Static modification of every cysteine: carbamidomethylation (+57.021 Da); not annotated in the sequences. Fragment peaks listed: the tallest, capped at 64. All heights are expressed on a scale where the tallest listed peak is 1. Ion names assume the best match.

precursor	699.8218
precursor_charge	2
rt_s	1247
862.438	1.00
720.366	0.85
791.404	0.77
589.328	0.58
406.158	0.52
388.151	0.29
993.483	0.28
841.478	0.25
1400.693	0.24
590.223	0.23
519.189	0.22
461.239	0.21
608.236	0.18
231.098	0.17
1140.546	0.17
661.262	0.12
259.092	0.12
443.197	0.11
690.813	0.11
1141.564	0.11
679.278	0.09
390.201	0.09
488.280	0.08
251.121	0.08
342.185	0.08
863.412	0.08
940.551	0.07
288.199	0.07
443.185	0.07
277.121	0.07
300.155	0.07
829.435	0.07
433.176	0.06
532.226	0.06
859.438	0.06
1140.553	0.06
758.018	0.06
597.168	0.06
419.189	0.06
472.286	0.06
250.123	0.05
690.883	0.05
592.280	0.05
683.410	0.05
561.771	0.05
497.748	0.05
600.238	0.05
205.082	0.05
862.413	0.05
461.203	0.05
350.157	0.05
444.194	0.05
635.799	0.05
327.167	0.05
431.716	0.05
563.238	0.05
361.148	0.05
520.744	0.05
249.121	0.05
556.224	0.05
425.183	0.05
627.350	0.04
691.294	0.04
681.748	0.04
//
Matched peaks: 288.199: y2+ +IR, 488.280: y4+ +EA, 589.328: y5+ +T, 720.366: y6+ +M, 791.404: y7+ +A, 862.438: y8+ +A, 993.483: y9+ +M, 1140.553: y10+ +F, 259.092: b2+ +EE, 406.158: b3+ +F, 608.236: b5+ +MA, 679.278: b6+ +A, 561.771: y10-H2O++, 388.151: b3-H2O+, 519.189: b4-H2O+, 590.223: b5-H2O+, 661.262: b6-H2O+, 231.098: a2+, 690.813: precursor-H2O++, 433.176: int AMTE
First choice: EEFMAAMTEAIR (confidence 0.99)
Calculated monoisotopic mass: 1397.6319 Da; Precursor error: -2.1 ppm; Explained intensity: 65%; Bond coverage: 8 of 11; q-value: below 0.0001; Protein's organism: Akkermansia muciniphila; Residues whose order the peaks leave open: E9-A10, I11-R12

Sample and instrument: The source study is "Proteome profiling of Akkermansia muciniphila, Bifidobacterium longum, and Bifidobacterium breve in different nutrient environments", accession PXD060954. Species sampled: Akkermansia muciniphila ATCC BAA-835. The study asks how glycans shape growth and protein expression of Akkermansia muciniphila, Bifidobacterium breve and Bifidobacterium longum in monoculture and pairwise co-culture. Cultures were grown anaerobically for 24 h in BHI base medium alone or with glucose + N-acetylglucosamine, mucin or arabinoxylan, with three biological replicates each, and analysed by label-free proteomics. Sample conditions: strain: ATCC BAA-835; treatment: monoculture; medium: BHI base medium; material: cell pellet; time: 24 h. Proteolysis: trypsin. Acquisition instrument: timsTOF Pro.